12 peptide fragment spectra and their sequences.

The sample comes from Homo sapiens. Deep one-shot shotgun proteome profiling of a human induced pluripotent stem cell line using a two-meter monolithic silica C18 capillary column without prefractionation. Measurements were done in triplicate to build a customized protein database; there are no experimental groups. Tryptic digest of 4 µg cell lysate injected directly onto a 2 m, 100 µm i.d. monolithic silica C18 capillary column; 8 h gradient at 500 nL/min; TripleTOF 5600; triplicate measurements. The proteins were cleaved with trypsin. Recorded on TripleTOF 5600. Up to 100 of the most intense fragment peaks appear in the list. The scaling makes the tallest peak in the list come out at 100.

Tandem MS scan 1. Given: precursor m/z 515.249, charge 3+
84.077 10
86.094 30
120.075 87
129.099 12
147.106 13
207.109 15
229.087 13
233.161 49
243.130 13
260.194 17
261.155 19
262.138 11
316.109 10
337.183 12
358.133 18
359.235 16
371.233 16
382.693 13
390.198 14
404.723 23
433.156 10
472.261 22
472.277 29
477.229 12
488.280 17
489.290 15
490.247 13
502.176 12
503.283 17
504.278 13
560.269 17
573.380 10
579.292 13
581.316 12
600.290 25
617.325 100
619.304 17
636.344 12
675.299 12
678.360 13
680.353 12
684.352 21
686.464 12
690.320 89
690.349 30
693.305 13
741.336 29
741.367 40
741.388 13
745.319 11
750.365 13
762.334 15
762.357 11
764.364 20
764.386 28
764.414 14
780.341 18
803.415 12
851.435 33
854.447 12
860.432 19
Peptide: FLESTDSFNNELK, probability 0.90
Matched peaks: 617.325 = y5 | 690.320 = y12-NH3^2+ | 233.161 = a2 | 851.435 = y7 | 86.094 = immonium L/I | 764.386 = y6 | 600.290 = y5-NH3 | 261.155 = b2 | 780.341 = b7 | 358.133 = internal NNE | 560.269 = b5-H2O | 260.194 = y2 | 503.283 = y4 | 371.233 = y3-H2O | 762.334 = b7-H2O | 390.198 = b3 | 693.305 = b6 | 243.130 = internal LE | 382.693 = y6^2+ | 477.229 = b4 | 675.299 = b6-H2O | 433.156 = internal ESTD

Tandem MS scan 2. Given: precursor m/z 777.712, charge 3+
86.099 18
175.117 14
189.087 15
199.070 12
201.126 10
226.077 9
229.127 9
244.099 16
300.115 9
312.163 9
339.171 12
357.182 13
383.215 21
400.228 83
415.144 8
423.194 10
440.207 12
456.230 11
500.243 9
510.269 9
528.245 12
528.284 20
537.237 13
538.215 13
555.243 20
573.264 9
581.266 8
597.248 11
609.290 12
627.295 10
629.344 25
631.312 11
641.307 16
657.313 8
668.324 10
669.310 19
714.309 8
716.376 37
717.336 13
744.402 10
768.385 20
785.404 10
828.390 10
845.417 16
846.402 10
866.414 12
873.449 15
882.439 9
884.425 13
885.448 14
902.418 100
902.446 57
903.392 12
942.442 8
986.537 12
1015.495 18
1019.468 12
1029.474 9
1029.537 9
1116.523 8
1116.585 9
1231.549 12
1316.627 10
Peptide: ENLTDLVVDTDTLGESTQPQR, probability 0.99
Matched peaks: 400.228 = y3 | 902.446 = y8 | 716.376 = y6 | 629.344 = y5 | 555.243 = b5-H2O | 768.385 = b7-NH3 | 528.284 = y4 | 669.310 = b6-NH3 | 86.099 = immonium L/I | 244.099 = b2 | 845.417 = y7 | 189.087 = internal ST | 175.117 = y1 | 357.182 = b3 | 884.425 = y8-H2O | 339.171 = b3-H2O | 440.207 = b4-H2O | 785.404 = b7 | 668.324 = b6-H2O | 1316.627 = b12 | 828.390 = y7-NH3 | 1116.585 = y10 | 573.264 = b5

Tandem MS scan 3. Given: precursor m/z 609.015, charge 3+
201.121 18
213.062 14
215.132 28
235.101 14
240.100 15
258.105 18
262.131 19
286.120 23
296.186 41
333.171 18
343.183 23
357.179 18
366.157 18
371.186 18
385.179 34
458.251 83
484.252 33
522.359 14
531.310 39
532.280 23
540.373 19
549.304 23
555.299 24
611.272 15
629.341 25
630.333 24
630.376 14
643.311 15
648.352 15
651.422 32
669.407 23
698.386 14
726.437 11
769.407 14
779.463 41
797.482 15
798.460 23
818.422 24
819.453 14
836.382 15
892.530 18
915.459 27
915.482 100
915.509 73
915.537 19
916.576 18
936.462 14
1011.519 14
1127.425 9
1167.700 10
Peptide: VLTILEQIPGMVVVADK, probability 0.90
Matched peaks: 458.251 = y9^2+ | 915.509 = y9 | 779.463 = b7-H2O | 531.310 = y5 | 286.120 = internal PGM | 669.407 = b6 | 540.373 = b5 | 333.171 = y3 | 892.530 = b8-H2O | 797.482 = b7 | 522.359 = b5-H2O | 630.376 = y6

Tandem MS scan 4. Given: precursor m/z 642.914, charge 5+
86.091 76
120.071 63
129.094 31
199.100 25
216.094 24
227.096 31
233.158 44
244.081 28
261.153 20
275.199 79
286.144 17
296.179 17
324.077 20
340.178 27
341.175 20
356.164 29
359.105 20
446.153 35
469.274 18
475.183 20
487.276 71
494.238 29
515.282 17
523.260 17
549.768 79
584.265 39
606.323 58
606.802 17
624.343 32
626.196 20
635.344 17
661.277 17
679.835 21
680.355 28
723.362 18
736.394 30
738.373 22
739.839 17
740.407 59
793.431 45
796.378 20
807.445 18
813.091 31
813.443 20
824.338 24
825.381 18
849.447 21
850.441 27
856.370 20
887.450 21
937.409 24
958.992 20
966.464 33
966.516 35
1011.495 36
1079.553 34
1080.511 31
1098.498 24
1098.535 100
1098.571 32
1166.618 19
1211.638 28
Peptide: NEDSQSIVWVHAFPELFLSC(+57.02)LNHPDKK, probability 0.90
Matched peaks: 1098.535 = y9 | 549.768 = y9^2+ | 606.323 = y10^2+ | 1011.495 = y8 | 446.153 = b4 | 624.343 = y5 | 813.091 = y20^3+ | 1080.511 = y9-H2O | 736.394 = y12^2+ | 1211.638 = y10 | 849.447 = y14^2+ | 679.835 = y11^2+ | 856.370 = b8-NH3 | 469.274 = y4-H2O

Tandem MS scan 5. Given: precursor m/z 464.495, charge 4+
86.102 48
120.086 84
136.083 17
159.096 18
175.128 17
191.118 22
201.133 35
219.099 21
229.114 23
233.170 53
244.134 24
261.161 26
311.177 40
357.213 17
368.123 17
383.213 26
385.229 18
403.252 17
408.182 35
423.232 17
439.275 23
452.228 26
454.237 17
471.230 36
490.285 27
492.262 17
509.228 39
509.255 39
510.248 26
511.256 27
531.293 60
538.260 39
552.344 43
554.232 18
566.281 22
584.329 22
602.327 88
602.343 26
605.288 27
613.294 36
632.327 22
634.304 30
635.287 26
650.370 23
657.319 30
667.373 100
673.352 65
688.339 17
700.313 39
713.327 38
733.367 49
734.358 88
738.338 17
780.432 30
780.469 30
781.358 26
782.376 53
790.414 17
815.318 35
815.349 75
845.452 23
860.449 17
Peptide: DLKPVNIFLDSDDHVK, probability 0.90
Matched peaks: 667.373 = b6 | 815.349 = y7 | 700.313 = y6 | 538.260 = y9^2+ | 613.294 = y5 | 408.182 = y7^2+ | 780.469 = b7 | 229.114 = b2 | 357.213 = b3

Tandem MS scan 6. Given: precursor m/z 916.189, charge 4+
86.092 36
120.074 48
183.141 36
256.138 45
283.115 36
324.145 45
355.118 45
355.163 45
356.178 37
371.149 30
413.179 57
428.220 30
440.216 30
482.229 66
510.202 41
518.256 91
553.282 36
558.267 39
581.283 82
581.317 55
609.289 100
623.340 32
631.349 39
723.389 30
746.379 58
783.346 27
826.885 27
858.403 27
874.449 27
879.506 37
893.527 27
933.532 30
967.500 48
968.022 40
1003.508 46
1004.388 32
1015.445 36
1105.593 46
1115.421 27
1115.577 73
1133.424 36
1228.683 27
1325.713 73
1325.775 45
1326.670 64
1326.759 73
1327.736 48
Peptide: DEQDGASAETEPWAAAVPPEWVPIIQQDIQSQR, probability 0.90
Matched peaks: 1115.577 = y9 | 1325.713 = y11 | 746.379 = y6 | 413.179 = internal EPW | 967.500 = y16^2+ | 355.118 = b3-H2O | 631.349 = y5 | 1133.424 = b11 | 1004.388 = b10 | 874.449 = y7 | 1115.421 = b11-H2O | 1228.683 = y10

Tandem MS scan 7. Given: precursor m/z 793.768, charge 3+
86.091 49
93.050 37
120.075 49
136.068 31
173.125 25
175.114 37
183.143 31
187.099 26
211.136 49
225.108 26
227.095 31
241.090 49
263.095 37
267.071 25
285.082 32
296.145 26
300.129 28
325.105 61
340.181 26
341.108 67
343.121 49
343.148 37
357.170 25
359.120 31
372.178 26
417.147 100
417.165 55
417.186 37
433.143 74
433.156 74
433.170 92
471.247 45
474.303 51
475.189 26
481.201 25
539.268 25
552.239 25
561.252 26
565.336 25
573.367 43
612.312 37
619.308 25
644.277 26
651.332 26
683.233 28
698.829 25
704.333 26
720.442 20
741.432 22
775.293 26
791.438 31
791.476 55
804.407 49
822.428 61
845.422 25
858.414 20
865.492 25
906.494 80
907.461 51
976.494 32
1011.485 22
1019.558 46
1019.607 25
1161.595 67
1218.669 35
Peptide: LPLPEQGSPLEAQLDAFVSVLR, probability 0.90
Matched peaks: 906.494 = y8 | 1161.595 = b11 | 822.428 = b8 | 791.476 = y7 | 474.303 = y4 | 804.407 = b8-H2O | 573.367 = y5 | 1218.669 = y11 | 1019.607 = y9 | 720.442 = y6

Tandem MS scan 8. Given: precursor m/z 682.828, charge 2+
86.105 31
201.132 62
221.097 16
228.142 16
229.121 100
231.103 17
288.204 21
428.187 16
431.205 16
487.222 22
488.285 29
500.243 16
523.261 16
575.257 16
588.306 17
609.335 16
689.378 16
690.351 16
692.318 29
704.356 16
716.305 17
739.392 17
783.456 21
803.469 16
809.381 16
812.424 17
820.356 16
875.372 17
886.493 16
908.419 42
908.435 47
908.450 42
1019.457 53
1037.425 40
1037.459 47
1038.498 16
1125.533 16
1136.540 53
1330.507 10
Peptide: DLVEGFTDAEIR, probability 0.90
Matched peaks: 229.121 = b2 | 1136.540 = y10 | 908.450 = y8 | 488.285 = y4 | 288.204 = y2 | 704.356 = y6

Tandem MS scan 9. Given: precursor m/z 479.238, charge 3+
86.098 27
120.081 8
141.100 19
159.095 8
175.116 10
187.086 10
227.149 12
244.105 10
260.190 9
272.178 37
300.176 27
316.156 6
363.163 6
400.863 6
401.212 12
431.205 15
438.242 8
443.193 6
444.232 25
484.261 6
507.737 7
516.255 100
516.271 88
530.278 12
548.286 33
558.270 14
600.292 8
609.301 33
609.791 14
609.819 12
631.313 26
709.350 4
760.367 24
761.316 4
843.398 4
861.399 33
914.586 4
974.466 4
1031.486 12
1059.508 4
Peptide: RRAC(+57.02)SETLAESR, probability 0.90
Matched peaks: 861.399 = b7 | 86.098 = immonium L/I | 631.313 = b5 | 760.367 = b6 | 431.205 = b7^2+ | 175.116 = y1 | 316.156 = b5^2+ | 843.398 = b7-H2O | 974.466 = b8

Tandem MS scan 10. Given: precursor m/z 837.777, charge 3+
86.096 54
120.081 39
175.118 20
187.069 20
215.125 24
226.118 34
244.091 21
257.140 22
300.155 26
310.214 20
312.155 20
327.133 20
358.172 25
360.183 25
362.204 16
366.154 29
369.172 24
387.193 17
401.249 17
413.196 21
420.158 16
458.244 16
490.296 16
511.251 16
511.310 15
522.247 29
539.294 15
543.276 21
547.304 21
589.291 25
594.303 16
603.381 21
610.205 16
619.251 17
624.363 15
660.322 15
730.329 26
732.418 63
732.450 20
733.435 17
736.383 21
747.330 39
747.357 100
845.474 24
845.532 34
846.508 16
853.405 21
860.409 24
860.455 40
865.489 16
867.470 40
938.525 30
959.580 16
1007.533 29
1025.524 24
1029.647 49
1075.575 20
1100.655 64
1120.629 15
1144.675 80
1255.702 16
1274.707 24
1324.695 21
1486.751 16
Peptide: ILHFLQDASIGELTLIPQC(+57.02)SQK, probability 0.90
Matched peaks: 747.357 = y6 | 86.096 = immonium L/I | 867.470 = b7 | 120.081 = immonium F | 938.525 = b8 | 1007.533 = b9-H2O | 300.155 = internal IGE | 730.329 = y6-NH3 | 1025.524 = b9 | 1324.695 = b12 | 1075.575 = b19^2+ | 362.204 = y3 | 511.310 = b4 | 1120.629 = b10-H2O

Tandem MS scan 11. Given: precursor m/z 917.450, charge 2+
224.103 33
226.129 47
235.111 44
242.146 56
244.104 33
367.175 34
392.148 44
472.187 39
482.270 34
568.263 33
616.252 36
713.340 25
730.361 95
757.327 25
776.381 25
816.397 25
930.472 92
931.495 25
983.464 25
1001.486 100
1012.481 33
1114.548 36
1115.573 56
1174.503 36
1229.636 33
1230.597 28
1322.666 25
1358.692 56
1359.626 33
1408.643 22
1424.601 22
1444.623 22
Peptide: LQSFEDLASISTYGFR, probability 0.90
Matched peaks: 1001.486 = y9 | 730.361 = y6 | 930.472 = y8 | 242.146 = b2 | 392.148 = internal FED | 1229.636 = y11

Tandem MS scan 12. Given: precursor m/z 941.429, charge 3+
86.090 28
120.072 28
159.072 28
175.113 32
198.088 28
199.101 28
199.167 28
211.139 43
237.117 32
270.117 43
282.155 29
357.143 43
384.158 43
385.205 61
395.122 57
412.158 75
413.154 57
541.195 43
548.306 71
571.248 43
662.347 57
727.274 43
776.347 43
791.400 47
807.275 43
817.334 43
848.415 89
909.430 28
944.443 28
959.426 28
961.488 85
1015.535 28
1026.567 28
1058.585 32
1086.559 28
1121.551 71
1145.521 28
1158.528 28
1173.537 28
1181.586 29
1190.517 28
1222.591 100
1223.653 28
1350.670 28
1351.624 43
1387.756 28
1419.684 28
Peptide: (-17.03)-QNWEDADFPILC(+57.02)QTC(+57.02)LGENPYIR, probability 0.90
Matched peaks: 1222.591 = y10 | 848.415 = y7 | 412.158 = b3 | 1121.551 = y9 | 791.400 = y6 | 541.195 = b4 | 727.274 = b6 | 198.088 = a2 | 1350.670 = y11